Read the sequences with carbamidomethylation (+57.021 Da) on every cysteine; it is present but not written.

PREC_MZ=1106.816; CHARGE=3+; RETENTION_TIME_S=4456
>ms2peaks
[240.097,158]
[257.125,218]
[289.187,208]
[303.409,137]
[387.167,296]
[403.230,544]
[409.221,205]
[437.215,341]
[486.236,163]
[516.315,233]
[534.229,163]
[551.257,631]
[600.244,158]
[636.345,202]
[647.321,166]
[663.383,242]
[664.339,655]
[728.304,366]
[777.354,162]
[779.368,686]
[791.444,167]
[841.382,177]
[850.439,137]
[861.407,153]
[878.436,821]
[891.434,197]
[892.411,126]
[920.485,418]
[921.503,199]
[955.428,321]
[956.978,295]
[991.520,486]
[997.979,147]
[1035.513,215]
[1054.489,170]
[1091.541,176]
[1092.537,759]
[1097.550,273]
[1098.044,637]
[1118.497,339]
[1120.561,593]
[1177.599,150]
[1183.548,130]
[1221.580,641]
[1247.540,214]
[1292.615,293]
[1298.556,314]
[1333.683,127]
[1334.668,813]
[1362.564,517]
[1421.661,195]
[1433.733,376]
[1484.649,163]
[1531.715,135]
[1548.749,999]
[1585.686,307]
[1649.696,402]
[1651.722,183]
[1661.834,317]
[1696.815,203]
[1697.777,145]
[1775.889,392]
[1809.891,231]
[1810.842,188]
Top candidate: QQFVEYDKNSDDTVTWDEYNIQM(+15.99)YDR
How sure: 90%
Molecular formula: C144H204N36O53S; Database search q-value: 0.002; Protein match: Reticulocalbin-2 (RCN2, Q14257); Species: Homo sapiens; Neutral mass: 3317.426 Da; Order taken from the database: F3-V14, T15-W16, M23-R26
Peak assignments:
m/z 1362.56: y10
m/z 1649.70: y12
m/z 728.30: y5
m/z 1118.50: y8
m/z 955.43: y7
m/z 1585.69: y12-CH4SO
m/z 387.17: b3-NH3
m/z 257.13: b2
m/z 1247.54: y9
m/z 891.43: y7-CH4SO
m/z 1651.72: b14-H2O
m/z 841.38: y6
m/z 1054.49: y8-CH4SO
m/z 486.24: b4-NH3
m/z 1484.65: y11-CH4SO
m/z 777.35: b6-H2O
m/z 600.24: y4
m/z 240.10: b2-NH3

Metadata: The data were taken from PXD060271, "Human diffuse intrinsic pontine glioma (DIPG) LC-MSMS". The sample material stems from Homo sapiens. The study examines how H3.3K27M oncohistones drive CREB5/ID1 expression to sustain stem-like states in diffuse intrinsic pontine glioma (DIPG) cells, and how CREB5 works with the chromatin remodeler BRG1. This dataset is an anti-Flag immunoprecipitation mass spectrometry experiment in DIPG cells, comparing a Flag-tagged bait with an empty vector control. The protease used was trypsin. Spectra from Q Exactive HF, fragmentation method HCD.